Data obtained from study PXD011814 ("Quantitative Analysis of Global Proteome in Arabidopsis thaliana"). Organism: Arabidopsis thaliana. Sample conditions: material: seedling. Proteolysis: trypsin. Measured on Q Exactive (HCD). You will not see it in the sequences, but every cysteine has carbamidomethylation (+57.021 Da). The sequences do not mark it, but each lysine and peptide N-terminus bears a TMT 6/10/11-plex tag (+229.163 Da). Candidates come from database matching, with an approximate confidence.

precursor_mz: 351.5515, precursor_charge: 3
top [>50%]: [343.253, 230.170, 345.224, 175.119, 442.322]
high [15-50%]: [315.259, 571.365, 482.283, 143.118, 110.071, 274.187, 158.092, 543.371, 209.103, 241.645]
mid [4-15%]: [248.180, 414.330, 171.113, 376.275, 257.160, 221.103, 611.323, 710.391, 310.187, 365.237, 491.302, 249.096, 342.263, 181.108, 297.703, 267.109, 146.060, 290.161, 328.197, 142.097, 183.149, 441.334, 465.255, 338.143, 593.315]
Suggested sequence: IVEHAVR
Confidence: 0.99
PTMs: only the fixed ones
Elemental formula: C44[13C]4H82N13[15N]O12
Calculated monoisotopic mass: 1051.6341 Da
Protein: Large ribosomal subunit protein uL13c (RPL13, Q9SYL9)
Species: Arabidopsis thaliana
Order taken from the database: none
Explained peaks:
Imm-H: 110.071
int AV-CO: 143.118
y1-NH3+: 158.092
int AV: 171.113
y1+: 175.119
int HA-CO: 181.108
int HA: 209.103
whole tag: 230.170
y4++: 241.645
int EH-H2O: 249.096
y2-NH3+: 257.160
int EH: 267.109
y2+: 274.187
a1+: 315.259
y3-NH3+: 328.197
int EHA: 338.143
b1+: 343.253
y3+: 345.224
a2+: 414.330
b2+: 442.322
y4-NH3+: 465.255
y4+: 482.283
a3+: 543.371
b3+: 571.365
y5-H2O+: 593.315
y5+: 611.323
y6+: 710.391